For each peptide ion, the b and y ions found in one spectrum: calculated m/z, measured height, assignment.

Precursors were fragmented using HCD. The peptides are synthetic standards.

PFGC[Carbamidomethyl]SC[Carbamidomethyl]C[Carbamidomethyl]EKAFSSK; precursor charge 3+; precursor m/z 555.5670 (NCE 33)
147.113 21 y1
234.145 24 y2
245.128 20 b2
302.150 7 b3
321.177 29 y3
334.192 1 y6++
462.181 5 b4
468.245 18 y4
478.729 3 y8++
539.282 27 y5
549.213 3 b5
558.744 10 y9++
599.228 4 b10++
602.260 24 y10++
667.377 15 y6
672.762 1 b11++
682.276 24 y11++
709.243 2 b6
710.786 100 y12++
784.321 74 y13++
796.420 9 y7
869.274 1 b7
956.451 14 y8
998.316 4 b8
1116.481 10 y9
1203.513 15 y10

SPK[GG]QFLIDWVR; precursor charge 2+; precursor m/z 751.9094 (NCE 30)
175.119 18 y1
185.092 12 b2
274.187 9 y2
427.230 75 b3
460.267 47 y3
555.289 27 b4
575.294 43 y4
659.867 44 y9++
688.378 37 y5
702.357 19 b5
708.393 100 y10++
801.462 52 y6
815.441 14 b6
928.525 13 b7
948.530 93 y7
1043.552 10 b8
1076.589 94 y8
1318.727 26 y9

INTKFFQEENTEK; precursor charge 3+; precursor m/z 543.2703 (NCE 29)
147.113 13 y1
228.134 2 b2
302.676 4 b5++
329.182 1 b3
376.211 6 b6++
377.203 12 y3
439.199 4 y7++
457.277 31 b4
491.246 21 y4
512.733 5 y8++
604.345 94 b5
620.289 43 y5
700.838 4 y11++
749.331 100 y6
751.414 36 b6
877.390 36 y7
879.472 8 b7
1024.458 16 y8